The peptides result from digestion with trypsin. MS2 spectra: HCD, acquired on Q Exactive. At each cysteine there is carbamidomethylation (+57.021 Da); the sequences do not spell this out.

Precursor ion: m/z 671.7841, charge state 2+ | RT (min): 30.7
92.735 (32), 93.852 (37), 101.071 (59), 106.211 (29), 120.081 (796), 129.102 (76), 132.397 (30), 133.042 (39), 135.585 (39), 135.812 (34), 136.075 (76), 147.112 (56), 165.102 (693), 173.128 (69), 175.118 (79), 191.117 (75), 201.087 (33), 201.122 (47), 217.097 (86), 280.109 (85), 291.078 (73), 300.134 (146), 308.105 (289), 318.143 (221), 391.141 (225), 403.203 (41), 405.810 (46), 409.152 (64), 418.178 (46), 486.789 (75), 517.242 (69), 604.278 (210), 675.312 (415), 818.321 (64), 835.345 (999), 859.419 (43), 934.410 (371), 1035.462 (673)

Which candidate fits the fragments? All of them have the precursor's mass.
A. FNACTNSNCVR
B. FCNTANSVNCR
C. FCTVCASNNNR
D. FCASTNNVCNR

FCTVCASNNNR (C). Matched b and y ions per candidate: 1 for A, 3 for B, 11 for C and 3 for D.

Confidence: 99%
Fragment assignments:
- 120.08: imm. F
- 133.04: imm. C(cam)
- 173.13: int(TV-28)
- 175.12: y1
- 201.12: int(TV)
- 280.11: a2
- 308.11: b2
- 391.14: b3-18
- 403.20: y3
- 409.15: b3
- 418.18: y7(2+)
- 517.24: y4
- 604.28: y5
- 675.31: y6
- 818.32: y7-17
- 835.35: y7
- 934.41: y8
- 1035.46: y9